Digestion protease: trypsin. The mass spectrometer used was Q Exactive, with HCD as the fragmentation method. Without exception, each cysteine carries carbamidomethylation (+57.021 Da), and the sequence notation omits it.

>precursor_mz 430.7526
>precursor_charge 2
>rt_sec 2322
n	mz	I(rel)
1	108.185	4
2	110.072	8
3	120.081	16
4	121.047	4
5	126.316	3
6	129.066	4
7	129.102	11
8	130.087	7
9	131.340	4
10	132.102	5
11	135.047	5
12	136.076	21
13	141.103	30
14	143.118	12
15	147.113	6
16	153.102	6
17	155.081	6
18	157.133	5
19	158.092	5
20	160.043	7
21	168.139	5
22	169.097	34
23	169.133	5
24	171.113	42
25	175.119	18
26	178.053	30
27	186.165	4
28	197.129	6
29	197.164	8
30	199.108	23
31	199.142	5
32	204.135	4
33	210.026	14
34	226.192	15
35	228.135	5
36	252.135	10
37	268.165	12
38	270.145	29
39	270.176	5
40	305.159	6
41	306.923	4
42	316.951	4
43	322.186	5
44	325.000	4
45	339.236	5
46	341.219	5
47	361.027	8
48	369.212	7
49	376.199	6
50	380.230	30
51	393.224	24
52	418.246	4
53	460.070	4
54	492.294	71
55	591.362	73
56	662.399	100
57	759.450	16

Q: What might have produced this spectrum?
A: TPAVVAFR (prob. 99%)

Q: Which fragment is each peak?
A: F immonium at 120.081, internal PA-CO at 141.103, y1-NH3 at 158.092, internal PA at 169.097, a2 at 171.113, y1 at 175.119, b2 at 199.108, internal VV at 199.142, b3-H2O at 252.135, internal PAV at 268.165, b3 at 270.145, y2-NH3 at 305.159, y2 at 322.186, a4 at 341.219, b4 at 369.212, y3-NH3 at 376.199, y7++ at 380.230, y3 at 393.224, y4 at 492.294, y5 at 591.362, y6 at 662.399, y7 at 759.450

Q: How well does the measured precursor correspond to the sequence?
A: By calculation the m/z is 430.7531, which means an error of -1.1 ppm.

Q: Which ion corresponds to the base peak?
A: The peak at m/z 662.399 is assigned to y6, which represents the last 6 residues (AVVAFR), charge 1+.